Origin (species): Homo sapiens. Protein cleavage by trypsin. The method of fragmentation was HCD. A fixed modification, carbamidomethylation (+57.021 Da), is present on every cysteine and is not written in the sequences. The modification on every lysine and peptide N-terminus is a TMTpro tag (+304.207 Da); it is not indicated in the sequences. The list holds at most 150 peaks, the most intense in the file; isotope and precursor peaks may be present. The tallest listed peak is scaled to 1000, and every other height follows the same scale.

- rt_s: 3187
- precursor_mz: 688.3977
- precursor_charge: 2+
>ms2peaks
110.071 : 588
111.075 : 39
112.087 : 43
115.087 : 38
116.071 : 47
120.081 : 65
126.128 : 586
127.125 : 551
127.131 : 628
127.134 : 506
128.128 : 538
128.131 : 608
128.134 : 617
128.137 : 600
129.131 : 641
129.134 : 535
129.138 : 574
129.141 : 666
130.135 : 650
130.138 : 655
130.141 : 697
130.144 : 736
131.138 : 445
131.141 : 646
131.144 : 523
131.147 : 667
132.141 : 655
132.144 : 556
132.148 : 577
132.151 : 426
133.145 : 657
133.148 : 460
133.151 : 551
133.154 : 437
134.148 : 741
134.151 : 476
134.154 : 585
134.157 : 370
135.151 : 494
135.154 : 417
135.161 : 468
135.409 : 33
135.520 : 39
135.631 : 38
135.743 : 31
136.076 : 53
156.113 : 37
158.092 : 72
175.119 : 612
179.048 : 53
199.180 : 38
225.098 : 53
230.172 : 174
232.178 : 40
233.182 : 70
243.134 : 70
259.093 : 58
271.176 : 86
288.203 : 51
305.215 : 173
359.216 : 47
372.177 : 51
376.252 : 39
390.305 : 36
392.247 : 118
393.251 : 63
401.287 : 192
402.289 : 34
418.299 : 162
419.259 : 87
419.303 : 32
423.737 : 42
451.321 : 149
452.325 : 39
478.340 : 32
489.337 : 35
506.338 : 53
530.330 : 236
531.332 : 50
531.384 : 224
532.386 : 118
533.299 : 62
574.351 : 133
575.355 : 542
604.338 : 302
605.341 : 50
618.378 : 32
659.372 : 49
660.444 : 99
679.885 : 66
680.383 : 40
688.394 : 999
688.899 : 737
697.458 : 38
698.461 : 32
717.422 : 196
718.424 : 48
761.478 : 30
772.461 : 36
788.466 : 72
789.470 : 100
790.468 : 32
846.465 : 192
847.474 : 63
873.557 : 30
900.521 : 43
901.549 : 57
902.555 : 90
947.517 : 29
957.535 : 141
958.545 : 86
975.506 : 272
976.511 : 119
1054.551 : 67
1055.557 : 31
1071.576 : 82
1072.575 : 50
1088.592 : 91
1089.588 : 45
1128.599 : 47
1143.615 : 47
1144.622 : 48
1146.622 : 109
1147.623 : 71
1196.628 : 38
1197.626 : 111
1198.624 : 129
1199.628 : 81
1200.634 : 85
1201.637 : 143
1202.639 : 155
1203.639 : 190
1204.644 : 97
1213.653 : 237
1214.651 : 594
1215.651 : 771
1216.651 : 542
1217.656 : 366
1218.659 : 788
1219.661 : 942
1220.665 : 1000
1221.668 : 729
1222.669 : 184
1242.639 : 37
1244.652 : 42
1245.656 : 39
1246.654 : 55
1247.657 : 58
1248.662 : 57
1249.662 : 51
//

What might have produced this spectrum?
NGGALEELIR [0.99]

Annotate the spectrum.
imm R-NH3 112.087
reporter ion 126.128
reporter ion 127.125
reporter ion 127.131
reporter ion 127.134
reporter ion 128.128
reporter ion 128.131
reporter ion 128.134
reporter ion 128.137
reporter ion 129.131
reporter ion 129.134
reporter ion 129.138
reporter ion 129.141
reporter ion 130.135
reporter ion 130.138
reporter ion 130.141
reporter ion 130.144
reporter ion 131.138
reporter ion 131.141
reporter ion 131.144
reporter ion 131.147
reporter ion 132.141
reporter ion 132.144
reporter ion 132.148
reporter ion 132.151
reporter ion 133.145
reporter ion 133.148
reporter ion 133.151
reporter ion 133.154
reporter ion 134.148
reporter ion 134.151
reporter ion 134.154
reporter ion 134.157
reporter ion 135.151
reporter ion 135.154
reporter ion 135.161
y1-NH3 158.092
y1 175.119
y2-NH3 271.176
y2 288.203
intact tag 305.215
int LEE 372.177
y3 401.287
y3 isotope 402.289
b1 419.259
y4 530.330
y4 isotope 531.332
b3 533.299
b4 604.338
b4 isotope 605.341
y5 659.372
prec-NH3^2+ 679.885
prec-NH3^2+ isotope 680.383
prec^2+ 688.394
prec^2+ isotope 688.899
b5 717.422
b5 isotope 718.424
y6 772.461
b6 846.465
b6 isotope 847.474
y8 900.521
a7 947.517
y9 957.535
y9 isotope 958.545
b7 975.506
b7 isotope 976.511
b8 1088.592
b8 isotope 1089.588